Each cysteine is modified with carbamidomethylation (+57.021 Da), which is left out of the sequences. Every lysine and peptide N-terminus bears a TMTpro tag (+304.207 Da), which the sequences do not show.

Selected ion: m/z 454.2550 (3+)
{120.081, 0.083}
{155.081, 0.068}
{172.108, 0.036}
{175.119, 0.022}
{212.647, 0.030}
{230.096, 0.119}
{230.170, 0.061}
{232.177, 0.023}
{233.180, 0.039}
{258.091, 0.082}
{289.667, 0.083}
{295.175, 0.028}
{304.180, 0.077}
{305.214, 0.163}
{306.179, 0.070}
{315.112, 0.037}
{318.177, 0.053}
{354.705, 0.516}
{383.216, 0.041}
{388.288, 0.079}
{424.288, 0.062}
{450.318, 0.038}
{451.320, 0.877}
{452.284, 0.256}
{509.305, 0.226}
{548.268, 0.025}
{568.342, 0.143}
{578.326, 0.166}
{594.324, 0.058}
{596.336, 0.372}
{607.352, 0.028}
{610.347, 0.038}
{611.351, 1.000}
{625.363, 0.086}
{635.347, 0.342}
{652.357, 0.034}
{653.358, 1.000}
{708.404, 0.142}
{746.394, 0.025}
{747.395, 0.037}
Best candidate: FGSGPCK
Posterior probability: 0.99
Calculated monoisotopic mass: 1359.7466 Da | Matched intensity: 89% | Cleavages seen: 6 of 6 | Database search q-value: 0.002 | Taxon: Mus musculus | Residues the ladder does not order: none
Labelled peaks:
653.358 → b4
611.351 → y2
451.320 → y1
354.705 → y3 2+
596.336 → b3
635.347 → b4-H2O
452.284 → b1
509.305 → b2
578.326 → b3-H2O
305.214 → whole tag
568.342 → a3
708.404 → y3
230.096 → int PC-CO
625.363 → a4
120.081 → immonium F
258.091 → int PC
306.179 → y2 2+
155.081 → int GP
424.288 → a1
594.324 → y2-NH3
383.216 → y4 2+
315.112 → int GPC

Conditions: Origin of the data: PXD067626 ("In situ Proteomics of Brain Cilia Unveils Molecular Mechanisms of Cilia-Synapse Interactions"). Derived from Mus musculus. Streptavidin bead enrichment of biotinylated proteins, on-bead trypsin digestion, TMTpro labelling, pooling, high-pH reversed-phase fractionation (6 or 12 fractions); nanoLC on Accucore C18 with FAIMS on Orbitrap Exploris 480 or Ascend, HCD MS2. Digestion of the proteins employed trypsin. Fragmentation: HCD.